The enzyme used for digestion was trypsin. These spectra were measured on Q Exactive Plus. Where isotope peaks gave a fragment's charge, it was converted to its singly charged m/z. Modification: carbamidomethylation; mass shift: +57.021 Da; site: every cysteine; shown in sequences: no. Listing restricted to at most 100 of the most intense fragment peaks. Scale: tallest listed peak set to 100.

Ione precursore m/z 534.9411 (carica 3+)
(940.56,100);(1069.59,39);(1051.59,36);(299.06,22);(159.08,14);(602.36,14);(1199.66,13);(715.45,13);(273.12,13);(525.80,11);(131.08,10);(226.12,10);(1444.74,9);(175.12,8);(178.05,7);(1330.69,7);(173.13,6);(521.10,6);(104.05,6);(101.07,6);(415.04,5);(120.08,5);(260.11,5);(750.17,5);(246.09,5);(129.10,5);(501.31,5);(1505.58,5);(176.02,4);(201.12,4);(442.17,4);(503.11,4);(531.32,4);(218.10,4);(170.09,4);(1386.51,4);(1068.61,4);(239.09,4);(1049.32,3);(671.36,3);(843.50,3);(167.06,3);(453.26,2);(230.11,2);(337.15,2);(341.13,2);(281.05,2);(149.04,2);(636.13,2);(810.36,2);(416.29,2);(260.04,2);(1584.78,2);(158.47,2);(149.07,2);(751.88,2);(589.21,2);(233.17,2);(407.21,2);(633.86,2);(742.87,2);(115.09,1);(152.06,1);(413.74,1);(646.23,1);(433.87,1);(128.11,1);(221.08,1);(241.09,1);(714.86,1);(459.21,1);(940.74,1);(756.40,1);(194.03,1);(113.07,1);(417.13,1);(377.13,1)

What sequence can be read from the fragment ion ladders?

The precursor, m/z 534.9411 with charge state 3+, has neutral mass 1601.801 Da.

y series, C-terminal end first, starting from the mass of water plus a proton (19.018):
y1 175.12: +156.10 = R
y3 416.29: +241.17 = a gap consistent with K + L/I
y4 531.32: +115.03 = D
y5 602.36: +71.04 = A
y6 715.45: +113.09 = L/I
y7 843.50: +128.05 = Q
y8 940.56: +97.06 = P
y9 1068.61: +128.05 = Q
y10 1199.66: +131.05 = M
y11 1330.69: +131.03 = M
y12 1444.74: +114.05 = N
From the final y ion to the whole peptide (MH+): 158.07 = a gap consistent with A + S, or G + T

Reading from the N-terminal end, the b series starts at a proton (1.007):
b2 159.08: +158.07 = a gap consistent with A + S, or G + T
b3 273.12: +114.04 = N

Combined: [158.07]NMMQPQLAD[241.17]R. These steps give only the mass of each gap. I and L are not distinguished.

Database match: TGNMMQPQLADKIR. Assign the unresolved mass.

- TG: calculated 158.069, observed 158.07
- KI: calculated 241.179, observed 241.17
The peptide's calculated mass is 1601.802 Da.

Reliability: 0.99
Fragment annotation: 940.56: y8 | 1051.59: y9-NH3 | 159.08: b2 | 602.36: y5 | 1199.66: y10 | 715.45: y6 | 273.12: b3 | 525.80: y9-H2O^2+ | 131.08: a2 | 226.12: int QP | 1444.74: y12 | 175.12: y1 | 1330.69: y11 | 104.05: M immonium | 101.07: Q immonium | 260.11: int MQ | 246.09: int NM | 531.32: y4 | 218.10: int NM-CO | 1068.61: y9 | 843.50: y7 | 416.29: y3 | 742.87: y13-NH3^2+ | 413.74: y7-NH3^2+ | 646.23: b6-NH3 | 714.86: b13^2+ | 377.13: int NMM